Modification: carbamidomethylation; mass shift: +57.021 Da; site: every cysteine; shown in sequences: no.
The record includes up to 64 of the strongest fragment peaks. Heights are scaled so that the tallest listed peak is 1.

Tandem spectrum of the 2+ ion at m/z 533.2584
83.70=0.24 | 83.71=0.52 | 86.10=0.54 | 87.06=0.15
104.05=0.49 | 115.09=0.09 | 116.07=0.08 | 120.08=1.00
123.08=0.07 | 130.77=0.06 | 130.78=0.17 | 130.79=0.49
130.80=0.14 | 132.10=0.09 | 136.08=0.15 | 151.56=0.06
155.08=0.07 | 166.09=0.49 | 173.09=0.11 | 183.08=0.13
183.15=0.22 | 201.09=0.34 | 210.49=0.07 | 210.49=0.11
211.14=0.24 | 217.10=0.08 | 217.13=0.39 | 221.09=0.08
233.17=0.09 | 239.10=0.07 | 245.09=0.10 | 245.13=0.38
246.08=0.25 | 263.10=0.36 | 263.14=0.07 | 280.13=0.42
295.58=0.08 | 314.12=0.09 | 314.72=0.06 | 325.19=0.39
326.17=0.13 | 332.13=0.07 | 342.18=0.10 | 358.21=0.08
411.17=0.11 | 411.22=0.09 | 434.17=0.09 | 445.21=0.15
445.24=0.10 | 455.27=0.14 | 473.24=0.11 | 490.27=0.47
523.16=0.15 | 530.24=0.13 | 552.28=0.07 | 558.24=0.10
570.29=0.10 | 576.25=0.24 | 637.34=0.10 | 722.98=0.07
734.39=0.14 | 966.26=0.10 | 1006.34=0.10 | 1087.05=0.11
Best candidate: EAMPFPLNF (confidence 99%)
PTMs: none
Molecular formula: C51H72N10O13S
Calculated mass: 1064.5001 Da
Protein match: Metaxin-1 (MTX1, Q13505)
Taxon: Homo sapiens
Observed mass: 1064.502 Da
Order taken from the database: E1-A2, P6-L7
Assigned peaks:
83.70=0.24 [?] | 83.71=0.52 [?] | 86.10=0.54 [L/I immonium] | 87.06=0.15 [N immonium]
104.05=0.49 [M immonium] | 115.09=0.09 [?] | 116.07=0.08 [?] | 120.08=1.00 [F immonium]
123.08=0.07 [?] | 130.77=0.06 [?] | 130.78=0.17 [?] | 130.79=0.49 [?]
130.80=0.14 [?] | 132.10=0.09 [?] | 136.08=0.15 [?] | 151.56=0.06 [?]
155.08=0.07 [?] | 166.09=0.49 [y1] | 173.09=0.11 [a2] | 183.08=0.13 [b2-H2O]
183.15=0.22 [int(PL-CO)] | 201.09=0.34 [b2] | 210.49=0.07 [?] | 210.49=0.11 [?]
211.14=0.24 [int(PL)] | 217.10=0.08 [?] | 217.13=0.39 [int(PF-CO)] | 221.09=0.08 [?]
233.17=0.09 [?] | 239.10=0.07 [?] | 245.09=0.10 [?] | 245.13=0.38 [int(PF)]
246.08=0.25 [?] | 263.10=0.36 [y2-NH3] | 263.14=0.07 [?] | 280.13=0.42 [y2]
295.58=0.08 [?] | 314.12=0.09 [b3-H2O] | 314.72=0.06 [?] | 325.19=0.39 [int(PLN)]
326.17=0.13 [?] | 332.13=0.07 [b3] | 342.18=0.10 [int(PFP)] | 358.21=0.08 [int(FPL)]
411.17=0.11 [b4-H2O] | 411.22=0.09 [?] | 434.17=0.09 [?] | 445.21=0.15 [?]
445.24=0.10 [?] | 455.27=0.14 [int(PFPL)] | 473.24=0.11 [y4-NH3] | 490.27=0.47 [y4]
523.16=0.15 [?] | 530.24=0.13 [?] | 552.28=0.07 [?] | 558.24=0.10 [b5-H2O]
570.29=0.10 [?] | 576.25=0.24 [b5] | 637.34=0.10 [y5] | 722.98=0.07 [?]
734.39=0.14 [y6] | 966.26=0.10 [?] | 1006.34=0.10 [?] | 1087.05=0.11 [?]

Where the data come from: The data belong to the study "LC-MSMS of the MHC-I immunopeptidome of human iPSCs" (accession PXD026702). Sample origin: Homo sapiens. No protease step here; the peptides were measured undigested. Instrument of acquisition: Q Exactive HF.